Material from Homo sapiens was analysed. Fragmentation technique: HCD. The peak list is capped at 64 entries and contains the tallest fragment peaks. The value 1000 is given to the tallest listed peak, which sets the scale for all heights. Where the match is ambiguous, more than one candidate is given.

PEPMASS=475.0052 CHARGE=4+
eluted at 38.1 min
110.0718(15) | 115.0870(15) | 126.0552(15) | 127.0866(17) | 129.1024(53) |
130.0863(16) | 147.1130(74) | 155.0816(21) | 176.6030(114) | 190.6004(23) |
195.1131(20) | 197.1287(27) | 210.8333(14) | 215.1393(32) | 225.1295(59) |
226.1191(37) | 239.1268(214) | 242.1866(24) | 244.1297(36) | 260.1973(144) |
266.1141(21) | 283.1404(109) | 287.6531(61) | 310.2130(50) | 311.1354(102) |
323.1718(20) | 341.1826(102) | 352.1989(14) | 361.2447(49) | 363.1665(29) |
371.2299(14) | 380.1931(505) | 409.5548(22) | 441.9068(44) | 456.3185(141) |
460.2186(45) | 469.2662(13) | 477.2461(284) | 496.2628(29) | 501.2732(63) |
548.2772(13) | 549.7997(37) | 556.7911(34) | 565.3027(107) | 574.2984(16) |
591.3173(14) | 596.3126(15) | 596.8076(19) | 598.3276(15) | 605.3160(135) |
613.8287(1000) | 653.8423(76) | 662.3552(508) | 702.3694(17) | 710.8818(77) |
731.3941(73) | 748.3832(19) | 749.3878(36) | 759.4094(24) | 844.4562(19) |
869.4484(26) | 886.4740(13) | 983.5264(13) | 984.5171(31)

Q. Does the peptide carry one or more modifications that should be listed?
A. No modification to report.

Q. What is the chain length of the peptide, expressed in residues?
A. Length: 18 residues.

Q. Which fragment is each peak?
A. y2 = 244.1297 | y3 = 341.1826 | y6 = 731.3941 | y9(2+) = 501.2732 | y10(2+) = 565.3027 | y11(2+) = 613.8287 | y11(3+) = 409.5548 | y12(2+) = 662.3552 | y12(3+) = 441.9068 | y13(2+) = 710.8818 | y14(2+) = 759.4094 | b2 = 226.1191 | b3 = 283.1404 | b4 = 380.1931 | b5 = 477.2461 | b6 = 574.2984 | y3-18 = 323.1718 | y9-17 = 984.5171 | y10-17(2+) = 556.7911 | y11-17(2+) = 605.3160 | y12-17(2+) = 653.8423 | y13-17(2+) = 702.3694 | b3-17 = 266.1141 | b4-17 = 363.1665 | b5-17 = 460.2186 | a4 = 352.1989 | GP-28 internal = 127.0866 | GP internal = 155.0816 | PP internal = 195.1131 | PQGGR internal = 496.2628 | Imm-H = 110.0718

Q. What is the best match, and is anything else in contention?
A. PQGPPPPPQGGRPHRPPQ
Certainty: 99%

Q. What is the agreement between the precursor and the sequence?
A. Computed m/z 475.0040, giving +2.6 ppm error.